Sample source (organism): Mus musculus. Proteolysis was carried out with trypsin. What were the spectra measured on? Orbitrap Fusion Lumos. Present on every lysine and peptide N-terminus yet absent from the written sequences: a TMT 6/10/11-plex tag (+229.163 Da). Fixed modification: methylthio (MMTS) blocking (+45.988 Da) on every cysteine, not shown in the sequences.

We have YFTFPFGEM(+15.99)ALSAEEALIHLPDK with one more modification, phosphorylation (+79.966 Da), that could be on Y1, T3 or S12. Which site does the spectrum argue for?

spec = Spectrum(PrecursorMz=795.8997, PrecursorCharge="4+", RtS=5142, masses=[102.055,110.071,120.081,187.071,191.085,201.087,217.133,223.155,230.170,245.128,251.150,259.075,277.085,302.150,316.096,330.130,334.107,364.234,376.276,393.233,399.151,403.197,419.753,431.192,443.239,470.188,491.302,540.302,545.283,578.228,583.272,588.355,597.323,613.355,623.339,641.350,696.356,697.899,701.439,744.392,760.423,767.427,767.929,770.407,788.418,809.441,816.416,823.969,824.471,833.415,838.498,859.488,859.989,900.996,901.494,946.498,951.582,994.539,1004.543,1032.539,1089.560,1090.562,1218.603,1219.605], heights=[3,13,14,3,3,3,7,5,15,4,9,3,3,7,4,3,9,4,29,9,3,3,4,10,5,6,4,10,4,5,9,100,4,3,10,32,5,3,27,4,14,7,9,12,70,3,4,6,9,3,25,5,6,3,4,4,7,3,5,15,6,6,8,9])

Ion evidence (b_3 at 641.350, b_4 at 788.418 and b_6 at 1032.539) fits S12, not T3. Fits S12, not Y1: b_3 at 641.350, b_4 at 788.418 and b_6 at 1032.539. Modification site S12, peptide YFTFPFGEM(+15.99)ALS(+79.97)AEEALIHLPDK.

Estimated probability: 0.99
Assigned peaks: {"imm E": 102.055, "imm H": 110.071, "imm F": 120.081, "int GE": 187.071, "int AE": 201.087, "int FP-CO": 217.133, "int IH-CO": 223.155, "cleaved tag": 230.170, "int FP": 245.128, "int IH": 251.150, "int EM(+15.99)-H2O": 259.075, "int EM(+15.99)": 277.085, "int PFG": 302.150, "int GEM(+15.99)-H2O": 316.096, "int AEE": 330.130, "int GEM(+15.99)": 334.107, "int LIH": 364.234, "y_1": 376.276, "b_1": 393.233, "y_5 2+": 419.753, "int PFGE": 431.192, "y_2": 491.302, "b_2": 540.302, "int PFGEM(+15.99)": 578.228, "y_3": 588.355, "a_3": 613.355, "b_3-H2O": 623.339, "b_3": 641.350, "y_4": 701.439, "a_4": 760.423, "y_12-H3PO4 2+": 767.427, "y_12-H3PO4 2+ 13C": 767.929, "b_4-H2O": 770.407, "b_4": 788.418, "y_12 2+": 816.416, "y_13-H3PO4 2+": 823.969, "y_13-H3PO4 2+ 13C": 824.471, "y_5": 838.498, "y_14-H3PO4 2+": 859.488, "y_14-H3PO4 2+ 13C": 859.989, "y_6": 951.582, "a_6": 1004.543, "b_6": 1032.539, "b_7": 1089.560, "b_7 13C": 1090.562, "b_8": 1218.603, "b_8 13C": 1219.605}